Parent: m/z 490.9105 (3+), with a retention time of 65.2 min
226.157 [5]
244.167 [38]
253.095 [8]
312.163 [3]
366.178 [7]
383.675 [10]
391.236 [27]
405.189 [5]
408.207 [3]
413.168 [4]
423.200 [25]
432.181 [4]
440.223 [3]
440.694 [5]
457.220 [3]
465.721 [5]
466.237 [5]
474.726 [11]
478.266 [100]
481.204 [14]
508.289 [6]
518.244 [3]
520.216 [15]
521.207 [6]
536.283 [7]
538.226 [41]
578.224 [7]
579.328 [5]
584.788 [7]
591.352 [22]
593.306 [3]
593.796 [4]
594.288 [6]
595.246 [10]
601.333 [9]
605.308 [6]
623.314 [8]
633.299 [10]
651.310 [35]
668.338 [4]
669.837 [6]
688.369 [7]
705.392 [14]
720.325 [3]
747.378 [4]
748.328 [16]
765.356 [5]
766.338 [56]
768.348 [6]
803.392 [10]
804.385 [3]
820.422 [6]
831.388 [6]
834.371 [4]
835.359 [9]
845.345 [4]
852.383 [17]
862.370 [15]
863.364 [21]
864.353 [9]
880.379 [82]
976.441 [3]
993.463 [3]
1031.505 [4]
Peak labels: 478.266 is y4; 880.379 is b8; 766.338 is b7; 538.226 is b5; 244.167 is y2; 651.310 is b6; 391.236 is y3; 423.200 is b4; 591.352 is y5; 863.364 is b8-NH3; 852.383 is a8; 748.328 is b7-H2O; 862.370 is b8-H2O; 520.216 is b5-H2O; 481.204 is internal HDLD; 705.392 is y6; 383.675 is b7++; 633.299 is b6-H2O; 803.392 is y7-NH3; 253.095 is internal HD; 623.314 is a6; 584.788 is y10-NH3++; 366.178 is internal IHD; 688.369 is y6-NH3; 521.207 is b5-NH3; 669.837 is y12-NH3++; 820.422 is y7; 440.694 is b8++; 226.157 is y2-H2O; 405.189 is b4-H2O; 432.181 is b8-NH3++; 1031.505 is y9-NH3; 993.463 is b9; 593.306 is y10++; 976.441 is b9-NH3
Candidate sequences: {"N(deam)GIHDLDNISFPK": 0.98}
Mods: deamidation on N1 | Monoisotopic mass: 1469.7151 Da | Share of listed intensity explained: 81% | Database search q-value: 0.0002 | Taxon: Homo sapiens | Measured neutral mass: 1469.710 Da

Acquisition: The material is from Homo sapiens. Protein digestion was performed with trypsin. Run on timsTOF Pro.